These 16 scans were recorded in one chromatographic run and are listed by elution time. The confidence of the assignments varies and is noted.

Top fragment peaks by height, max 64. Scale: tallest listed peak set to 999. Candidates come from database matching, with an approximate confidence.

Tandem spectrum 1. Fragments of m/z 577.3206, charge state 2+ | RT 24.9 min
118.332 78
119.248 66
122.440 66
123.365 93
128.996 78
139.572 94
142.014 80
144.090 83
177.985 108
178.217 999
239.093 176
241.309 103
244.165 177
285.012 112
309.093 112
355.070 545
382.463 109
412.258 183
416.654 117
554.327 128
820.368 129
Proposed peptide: ATGQK[+114.0429]AAPAPK, probability 90%
Formula: C49H84N16O16; Calculated mass: 1152.6251 Da; Source protein: Large ribosomal subunit protein eL14 (RPL14, P50914); Protein's organism: Homo sapiens
Ion assignments: y2 at 244.17, y4 at 412.26, y6 at 554.33

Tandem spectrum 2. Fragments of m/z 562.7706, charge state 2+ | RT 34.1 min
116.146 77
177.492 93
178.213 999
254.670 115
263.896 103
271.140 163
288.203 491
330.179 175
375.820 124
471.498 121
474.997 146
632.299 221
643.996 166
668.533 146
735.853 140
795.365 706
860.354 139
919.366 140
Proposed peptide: SK[+114.0429]YNDDIR, probability 90%
Formula: C46H73N15O18; Calculated mass: 1123.5258 Da; Source protein: Mitochondrial fission 1 protein (FIS1, Q9Y3D6); Protein's organism: Homo sapiens
Ion assignments: y2 at 288.20, b2 at 330.18, y5 at 632.30, y6 at 795.37

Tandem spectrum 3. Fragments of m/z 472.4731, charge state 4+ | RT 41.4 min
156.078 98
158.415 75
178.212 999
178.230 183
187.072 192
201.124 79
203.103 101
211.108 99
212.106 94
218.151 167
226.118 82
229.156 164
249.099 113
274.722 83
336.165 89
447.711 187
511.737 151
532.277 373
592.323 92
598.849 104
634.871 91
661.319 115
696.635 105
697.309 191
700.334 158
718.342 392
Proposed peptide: K[+114.0429]YKDMNQFGEGEQAK, probability 60% / KYK[+114.0429]DMNQFGEGEQAK, probability 30%
The peaks do not settle the modification site.
Source protein: Vigilin (HDLBP, Q00341); Protein's organism: Homo sapiens
Ion assignments for the first candidate: y2-NH3 at 201.12, y2 at 218.15, b6++ at 447.71, b7++ at 511.74, y5 at 532.28, y6 at 661.32, y7-H2O at 700.33, y7 at 718.34

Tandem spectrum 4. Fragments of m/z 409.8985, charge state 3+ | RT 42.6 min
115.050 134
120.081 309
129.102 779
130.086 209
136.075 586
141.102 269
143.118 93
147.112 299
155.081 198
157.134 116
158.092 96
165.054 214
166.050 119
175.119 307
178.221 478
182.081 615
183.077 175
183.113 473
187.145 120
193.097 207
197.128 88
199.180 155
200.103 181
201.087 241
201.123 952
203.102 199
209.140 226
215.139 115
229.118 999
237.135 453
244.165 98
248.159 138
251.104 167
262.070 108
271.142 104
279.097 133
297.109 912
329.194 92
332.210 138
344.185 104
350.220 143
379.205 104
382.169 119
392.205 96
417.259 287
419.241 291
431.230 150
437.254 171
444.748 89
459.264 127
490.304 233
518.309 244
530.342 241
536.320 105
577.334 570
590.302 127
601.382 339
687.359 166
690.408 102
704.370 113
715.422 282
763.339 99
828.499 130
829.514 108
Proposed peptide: AQAELNALK[+114.0429]R, probability 90%
Formula: C51H90N18O17; Calculated mass: 1226.6731 Da; Source protein: Tumor susceptibility gene 101 protein (TSG101, Q99816); Protein's organism: Homo sapiens
Ion assignments: y1-NH3 at 158.09, y1 at 175.12, b2-NH3 at 183.08, b2 at 200.10, b3 at 271.14, b4-H2O at 382.17, y2 at 417.26, y3 at 530.34, y4 at 601.38, y5 at 715.42, y6 at 828.50

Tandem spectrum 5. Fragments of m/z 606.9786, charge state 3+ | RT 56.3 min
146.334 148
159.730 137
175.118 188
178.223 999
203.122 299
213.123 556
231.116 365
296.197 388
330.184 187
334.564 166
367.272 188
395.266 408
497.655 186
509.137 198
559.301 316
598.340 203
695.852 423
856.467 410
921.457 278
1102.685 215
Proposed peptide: VMVVGPTDVGK[+114.0429]STVC[+57.0215]R, probability 90%
Formula: C75H131N23O25S2; Calculated mass: 1817.9128 Da; Source protein: Polyribonucleotide 5'-hydroxyl-kinase Clp1 (CLP1, Q92989); Protein's organism: Homo sapiens
Ion assignments: y1 at 175.12, a2 at 203.12, b2 at 231.12, b3 at 330.18, y7 at 921.46

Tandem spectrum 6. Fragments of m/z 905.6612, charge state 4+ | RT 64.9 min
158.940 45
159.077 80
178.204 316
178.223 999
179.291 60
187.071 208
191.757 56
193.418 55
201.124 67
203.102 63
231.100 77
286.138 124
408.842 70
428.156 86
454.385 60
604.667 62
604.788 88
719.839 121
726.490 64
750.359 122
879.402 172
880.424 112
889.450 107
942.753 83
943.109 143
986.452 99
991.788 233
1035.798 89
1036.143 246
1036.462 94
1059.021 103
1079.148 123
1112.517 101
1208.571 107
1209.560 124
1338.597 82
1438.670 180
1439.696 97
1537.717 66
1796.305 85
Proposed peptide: GEVTEMFSYEESNPKDPAAVTESK[+114.0429]EGTEASASK, probability 90%
Formula: C151H235N39O62S; Calculated mass: 3618.6155 Da; Source protein: Signal peptide peptidase (HM13, Q8TCT9); Protein's organism: Homo sapiens
Ion assignments: a2 at 159.08, b2 at 187.07, b3 at 286.14, y11++ at 604.79, y13++ at 719.84, y8 at 750.36, y9 at 879.40, y17-NH3++ at 880.42, y27+++ at 991.79, y20++ at 1059.02, y11 at 1208.57, y13 at 1438.67, y14 at 1537.72

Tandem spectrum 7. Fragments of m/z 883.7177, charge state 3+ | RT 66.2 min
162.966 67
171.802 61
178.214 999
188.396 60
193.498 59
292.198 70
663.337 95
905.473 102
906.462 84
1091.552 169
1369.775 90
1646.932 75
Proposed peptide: QTGGEEGDGASGYDAYWK[+114.0429]NLSSDK, probability 60% / something else, probability 40%
Ion assignments: y6 at 663.34, y7 at 905.47, y8 at 1091.55

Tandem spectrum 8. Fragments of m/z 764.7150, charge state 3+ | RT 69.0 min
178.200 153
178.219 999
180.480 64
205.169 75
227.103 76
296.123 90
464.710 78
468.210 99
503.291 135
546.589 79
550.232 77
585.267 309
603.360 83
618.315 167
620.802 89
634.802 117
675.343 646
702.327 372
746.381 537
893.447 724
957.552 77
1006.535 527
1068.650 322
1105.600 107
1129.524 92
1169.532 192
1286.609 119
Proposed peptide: K[+114.0429]MQEAPESATVIFAGDTNLR, probability 90%
Formula: C97H158N28O34S; Calculated mass: 2291.1216 Da; Source protein: Tyrosyl-DNA phosphodiesterase 2 (TDP2, O95551); Protein's organism: Homo sapiens
Ion assignments: int(PE) at 227.10, b7++ at 464.71, y4 at 503.29, b10-H2O++ at 585.27, y5 at 618.32, b11-H2O++ at 634.80, y6 at 675.34, b5 at 702.33, y7 at 746.38, y8 at 893.45, y9 at 1006.54, y10 at 1105.60, b10-H2O at 1169.53, b11 at 1286.61

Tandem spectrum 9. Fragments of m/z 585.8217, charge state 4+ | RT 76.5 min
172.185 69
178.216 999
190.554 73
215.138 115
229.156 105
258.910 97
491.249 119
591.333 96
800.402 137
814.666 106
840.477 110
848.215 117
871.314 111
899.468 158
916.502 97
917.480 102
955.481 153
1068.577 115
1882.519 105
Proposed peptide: ELNHPNIVK[+114.0429]LLDVIHTENK, probability 90%
Formula: C103H170N30O32; Calculated mass: 2339.2597 Da; Source protein: Cyclin-dependent kinase 2 (CDK2, P24941); Protein's organism: Homo sapiens
Ion assignments: a2 at 215.14, y4 at 491.25, y10++ at 591.33, b7-H2O at 800.40, b8-H2O at 899.47, b15-H2O++ at 916.50, b8 at 917.48, y8 at 955.48, y9 at 1068.58

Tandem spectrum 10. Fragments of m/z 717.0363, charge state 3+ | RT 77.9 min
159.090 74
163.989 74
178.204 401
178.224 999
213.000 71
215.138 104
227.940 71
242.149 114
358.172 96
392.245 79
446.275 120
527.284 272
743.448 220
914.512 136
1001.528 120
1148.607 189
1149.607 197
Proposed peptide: ELDK[+114.0429]SQSVFSGNPSIWLK, probability 90%
Formula: C96H149N25O31; Calculated mass: 2148.0851 Da; Source protein: Transmembrane protein 214 (TMEM214, Q6NUQ4); Protein's organism: Homo sapiens
Ion assignments: imm. W at 159.09, a2 at 215.14, y3 at 446.28, y6 at 743.45, y8 at 914.51, y9 at 1001.53, y10 at 1148.61, y10 isotope at 1149.61

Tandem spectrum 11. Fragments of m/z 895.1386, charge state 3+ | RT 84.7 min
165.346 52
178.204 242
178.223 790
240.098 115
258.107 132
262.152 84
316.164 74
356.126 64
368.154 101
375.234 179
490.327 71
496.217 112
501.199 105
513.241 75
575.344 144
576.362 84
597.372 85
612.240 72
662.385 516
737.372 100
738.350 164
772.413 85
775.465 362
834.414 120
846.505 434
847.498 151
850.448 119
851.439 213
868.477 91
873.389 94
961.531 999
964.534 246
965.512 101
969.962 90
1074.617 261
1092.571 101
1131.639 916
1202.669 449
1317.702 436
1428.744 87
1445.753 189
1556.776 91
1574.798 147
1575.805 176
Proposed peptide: QQQQK[+114.0429]IIQEQDAGLDALSSIISR, probability 99%
Formula: C112H191N35O41; Calculated mass: 2682.3937 Da; Source protein: Syntaxin-8 (STX8, Q9UNK0); Protein's organism: Homo sapiens
Ion assignments: b2-NH3 at 240.10, int(QE) at 258.11, y2 at 262.15, b3-NH3 at 368.15, y3 at 375.23, b4-NH3 at 496.22, b4 at 513.24, y5 at 575.34, int(QK[+114.0429]II) at 597.37, y6 at 662.39, b5-H2O at 737.37, b5-NH3 at 738.35, y7 at 775.47, y8 at 846.51, b6-H2O at 850.45, b6-NH3 at 851.44, b6 at 868.48, y9 at 961.53, b7-NH3 at 964.53, y10 at 1074.62, b8-NH3 at 1092.57, y11 at 1131.64, y12 at 1202.67, y13 at 1317.70, y14-NH3 at 1428.74, y14 at 1445.75, y15-H2O at 1556.78, y15 at 1574.80, y15 isotope at 1575.81

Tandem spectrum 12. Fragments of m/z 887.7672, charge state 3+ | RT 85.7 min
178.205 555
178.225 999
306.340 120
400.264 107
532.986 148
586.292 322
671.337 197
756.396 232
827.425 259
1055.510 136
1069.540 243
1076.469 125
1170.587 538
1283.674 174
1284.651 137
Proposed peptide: AK[+114.0429]ELDPTNMTYITNQAAVYFEK, probability 90%
Formula: C118H181N29O39S; Calculated mass: 2660.2792 Da; Source protein: Stress-induced-phosphoprotein 1 (STIP1, P31948); Protein's organism: Homo sapiens
Ion assignments: y4 at 586.29, b5 at 671.34, y6 at 756.40, y9 at 1069.54, y10 at 1170.59, y11 at 1283.67

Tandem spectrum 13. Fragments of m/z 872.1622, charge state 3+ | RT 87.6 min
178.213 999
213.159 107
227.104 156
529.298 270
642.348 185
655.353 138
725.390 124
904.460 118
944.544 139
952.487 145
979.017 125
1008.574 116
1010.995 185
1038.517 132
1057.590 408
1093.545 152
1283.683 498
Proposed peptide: VIAPTNAEVLPILPEPESLELK[+114.0429]K, probability 55% / VIAPTNAEVLPILPEPESLELKK[+114.0429], probability 5% / something else, probability 40%
The peaks do not settle the modification site.
Ion assignments for the first candidate: b2 at 213.16, y8++ at 529.30, y10++ at 642.35, b10 at 1008.57, y8 at 1057.59, y10 at 1283.68

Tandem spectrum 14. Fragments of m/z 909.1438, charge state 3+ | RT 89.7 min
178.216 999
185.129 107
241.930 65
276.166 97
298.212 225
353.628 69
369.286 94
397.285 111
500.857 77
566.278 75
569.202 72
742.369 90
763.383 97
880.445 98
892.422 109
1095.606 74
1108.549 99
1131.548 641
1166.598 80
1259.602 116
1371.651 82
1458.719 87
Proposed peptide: LALVISELEGK[+114.0429]AQQPAAELMQDTR, probability 90%
Formula: C116H197N33O40S; Calculated mass: 2724.4116 Da; Source protein: Tripartite motif-containing protein 26 (TRIM26, Q12899); Protein's organism: Homo sapiens
Ion assignments: b2 at 185.13, y2 at 276.17, b3 at 298.21, a4 at 369.29, b4 at 397.29, y10++ at 566.28, y6 at 763.38, y7 at 892.42, y19++ at 1108.55, y10 at 1131.55, y11 at 1259.60, y13 at 1458.72

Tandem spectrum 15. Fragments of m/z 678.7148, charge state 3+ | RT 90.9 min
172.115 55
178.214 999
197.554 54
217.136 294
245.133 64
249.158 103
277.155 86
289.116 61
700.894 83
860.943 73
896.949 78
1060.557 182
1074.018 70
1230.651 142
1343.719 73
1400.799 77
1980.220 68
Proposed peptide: MLYLIGLGLGDAK[+114.0429]DITVK, probability 50% / MLYLIGLGLGDAKDITVK[+114.0429], probability 10% / something else, probability 40%
The peaks do not settle the modification site.
Ion assignments for the first candidate: a2 at 217.14, b2 at 245.13, y13++ at 700.89, y9 at 1060.56, y11 at 1230.65, y13 at 1400.80

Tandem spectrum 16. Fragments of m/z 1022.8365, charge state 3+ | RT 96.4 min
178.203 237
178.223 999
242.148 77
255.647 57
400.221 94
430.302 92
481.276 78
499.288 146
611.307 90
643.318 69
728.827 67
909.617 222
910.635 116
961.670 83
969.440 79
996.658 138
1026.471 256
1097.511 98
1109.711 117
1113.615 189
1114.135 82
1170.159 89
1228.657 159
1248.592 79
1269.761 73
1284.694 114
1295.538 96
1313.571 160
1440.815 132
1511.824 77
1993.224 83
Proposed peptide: K[+114.0429]EIEVDSSPSVLEILDTAGTEQFASMR, probability 60% / something else, probability 40%
Ion assignments: y5 at 611.31, b11++ at 643.32, y8 at 969.44, y9 at 1026.47, y10 at 1097.51, y12 at 1313.57

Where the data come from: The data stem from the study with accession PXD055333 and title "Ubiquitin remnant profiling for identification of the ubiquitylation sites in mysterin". The sample is from Homo sapiens. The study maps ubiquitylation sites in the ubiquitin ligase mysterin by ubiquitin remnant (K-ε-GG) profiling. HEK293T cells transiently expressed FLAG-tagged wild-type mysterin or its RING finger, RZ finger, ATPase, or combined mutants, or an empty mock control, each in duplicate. Experimental condition: strain: HEK293T; material: cells; genotype: mysterin wild type overexpression; extract: K-ε-GG ubiquitin remnant peptide enrichment. The protein sample was treated with trypsin for digestion. How were the spectra acquired? On Orbitrap Fusion Lumos, using HCD.